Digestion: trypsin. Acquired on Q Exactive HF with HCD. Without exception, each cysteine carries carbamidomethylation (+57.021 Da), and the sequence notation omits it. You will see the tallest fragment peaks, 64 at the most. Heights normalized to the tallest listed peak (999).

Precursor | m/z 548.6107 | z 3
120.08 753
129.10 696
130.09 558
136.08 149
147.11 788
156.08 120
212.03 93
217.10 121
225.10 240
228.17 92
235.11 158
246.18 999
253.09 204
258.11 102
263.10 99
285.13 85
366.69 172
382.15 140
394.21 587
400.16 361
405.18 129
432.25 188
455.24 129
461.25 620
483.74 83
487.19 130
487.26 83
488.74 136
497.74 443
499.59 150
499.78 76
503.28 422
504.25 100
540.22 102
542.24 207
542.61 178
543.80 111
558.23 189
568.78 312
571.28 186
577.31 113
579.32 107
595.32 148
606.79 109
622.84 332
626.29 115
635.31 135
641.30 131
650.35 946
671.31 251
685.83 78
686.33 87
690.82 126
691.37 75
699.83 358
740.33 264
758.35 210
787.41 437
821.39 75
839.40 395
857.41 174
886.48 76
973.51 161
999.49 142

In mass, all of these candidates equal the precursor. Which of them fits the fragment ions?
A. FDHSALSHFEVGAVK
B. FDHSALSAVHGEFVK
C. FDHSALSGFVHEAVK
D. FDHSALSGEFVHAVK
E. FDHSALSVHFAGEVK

It's E: FDHSALSVHFAGEVK. Compare the matched b and y ions: 16 for A, 17 for B, 16 for C, 16 for D and 26 for E.

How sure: 99%
Ion assignments: y1 at 147.11; y2 at 246.18; y4 at 432.25; y5 at 503.28; y6 at 650.35; y7 at 787.41; y7(2+) at 394.21; y8 at 886.48; y9 at 973.51; y9(2+) at 487.26; y10(2+) at 543.80; y11(2+) at 579.32; y12(2+) at 622.84; y13(2+) at 691.37; y13(3+) at 461.25; y14(3+) at 499.59; b2 at 263.10; b3 at 400.16; b4 at 487.19; b5 at 558.23; b6 at 671.31; b7 at 758.35; b8 at 857.41; b9(2+) at 497.74; b10(2+) at 571.28; b11(2+) at 606.79; b12(2+) at 635.31; b13(2+) at 699.83; y1-18 at 129.10; y1-17 at 130.09; y2-18 at 228.17; b3-18 at 382.15; b5-18 at 540.22; b7-18 at 740.33; b8-18 at 839.40; b9-18(2+) at 488.74; b12-18(2+) at 626.29; b13-18(2+) at 690.82; a2 at 235.11; parent-18(3+) at 542.61; internal-HS at 225.10; internal-DH at 253.09; internal-AGE at 258.11; internal-HF at 285.13; internal-FAGE at 405.18; internal-VHFA at 455.24; imm F at 120.08